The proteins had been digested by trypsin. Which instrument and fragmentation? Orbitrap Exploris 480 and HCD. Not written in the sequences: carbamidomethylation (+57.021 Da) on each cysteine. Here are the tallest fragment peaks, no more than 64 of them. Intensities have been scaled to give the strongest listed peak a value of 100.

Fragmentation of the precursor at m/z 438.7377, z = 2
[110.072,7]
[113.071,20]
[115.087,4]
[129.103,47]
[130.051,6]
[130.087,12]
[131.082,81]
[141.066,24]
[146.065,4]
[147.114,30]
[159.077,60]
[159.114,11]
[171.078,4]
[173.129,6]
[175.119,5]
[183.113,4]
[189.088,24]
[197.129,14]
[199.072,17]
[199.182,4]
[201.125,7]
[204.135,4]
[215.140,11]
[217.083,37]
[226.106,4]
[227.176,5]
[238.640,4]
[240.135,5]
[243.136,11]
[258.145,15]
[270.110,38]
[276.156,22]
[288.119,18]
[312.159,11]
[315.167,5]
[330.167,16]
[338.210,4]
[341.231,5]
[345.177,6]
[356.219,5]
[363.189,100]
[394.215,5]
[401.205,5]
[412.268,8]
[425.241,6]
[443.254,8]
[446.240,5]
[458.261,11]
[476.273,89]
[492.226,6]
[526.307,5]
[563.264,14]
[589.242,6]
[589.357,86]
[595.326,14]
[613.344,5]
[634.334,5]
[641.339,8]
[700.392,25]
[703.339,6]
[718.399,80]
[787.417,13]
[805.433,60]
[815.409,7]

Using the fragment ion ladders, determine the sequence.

The precursor sits at m/z 438.7377 with charge 2+, so the neutral mass is 875.461 Da.

Start at 19.018 (water plus a proton) and follow the y series from the C-terminus:
y1 147.114: +128.096 = K
y2 276.156: +129.042 = E
y3 363.189: +87.033 = S
y4 476.273: +113.084 = L/I
y5 589.357: +113.084 = L/I
y6 718.399: +129.042 = E
y7 805.433: +87.034 = S
MH+ exceeds the last y ion by 71.04, corresponding to A

For the b series, read from the N-terminus and start from a proton (1.007):
b2 159.077: +158.070 = a gap that could be A + S, or G + T
b3 288.119: +129.042 = E
b4 401.205: +113.086 = L/I

Matched to ASEILSEK, 875.460 Da calc. The mass differences alone cannot distinguish L from I.

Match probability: 99%
Matched peaks: 147.114 [y1], 276.156 [y2], 363.189 [y3], 476.273 [y4], 238.640 [y4++], 589.357 [y5], 718.399 [y6], 805.433 [y7], 159.077 [b2], 288.119 [b3], 401.205 [b4], 129.103 [y1-H2O], 130.087 [y1-NH3], 258.145 [y2-H2O], 345.177 [y3-H2O], 458.261 [y4-H2O], 700.392 [y6-H2O], 787.417 [y7-H2O], 394.215 [y7-H2O++], 141.066 [b2-H2O], 270.110 [b3-H2O], 131.082 [a2], 173.129 [int(LS-CO)], 183.113 [int(LS-H2O)], 189.088 [int(SE-CO)], 199.072 [int(SE-H2O)], 199.182 [int(IL-CO)], 201.125 [int(LS)], 215.140 [int(EI-CO)], 217.083 [int(SE)], 227.176 [int(IL)], 243.136 [int(EI)], 312.159 [int(SEI-H2O)], 330.167 [int(SEI)], 338.210 [int(EIL-H2O)], 356.219 [int(EIL)], 443.254 [int(SEIL)]